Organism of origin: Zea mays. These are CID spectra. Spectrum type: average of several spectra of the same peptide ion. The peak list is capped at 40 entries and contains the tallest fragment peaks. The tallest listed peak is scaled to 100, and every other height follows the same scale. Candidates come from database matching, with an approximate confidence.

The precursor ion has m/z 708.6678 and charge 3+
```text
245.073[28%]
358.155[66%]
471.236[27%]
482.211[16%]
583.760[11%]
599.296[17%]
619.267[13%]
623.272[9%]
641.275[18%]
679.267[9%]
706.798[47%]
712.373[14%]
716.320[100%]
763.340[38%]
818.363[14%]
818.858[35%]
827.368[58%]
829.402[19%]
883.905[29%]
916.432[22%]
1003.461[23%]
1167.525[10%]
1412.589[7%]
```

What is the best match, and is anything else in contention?
DELLQIMDYSSLPHFC(+57.02)R
Confidence: 0.99
Competing matches: none

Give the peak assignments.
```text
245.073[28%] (b2)
358.155[66%] (b3)
471.236[27%] (b4)
482.211[16%] (y3)
583.760[11%] (y9++)
599.296[17%] (b5)
619.267[13%] (y4)
623.272[9%] (none)
641.275[18%] (y10++)
679.267[9%] (none)
706.798[47%] (y11++)
712.373[14%] (b6)
716.320[100%] (y5)
763.340[38%] (y12++)
818.363[14%] (y13-H2O++)
818.858[35%] (y13-NH3++)
827.368[58%] (y13++)
829.402[19%] (y6)
883.905[29%] (y14++)
916.432[22%] (y7)
1003.461[23%] (y8)
1167.525[10%] (none)
1412.589[7%] (y11)
```

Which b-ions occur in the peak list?
b2, b3, b4, b5 and b6.

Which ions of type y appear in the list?
y3, y4, y5, y6, y7, y8, y9, y10, y11, y12, y13 and y14.

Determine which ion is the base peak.
What appears at m/z 716.320 is y5, namely the last 5 residues (PHFCR), charge 1+.

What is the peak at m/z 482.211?
m/z: 482.211 | Ion: y3 | Description: the last 3 residues (FCR), charge 1+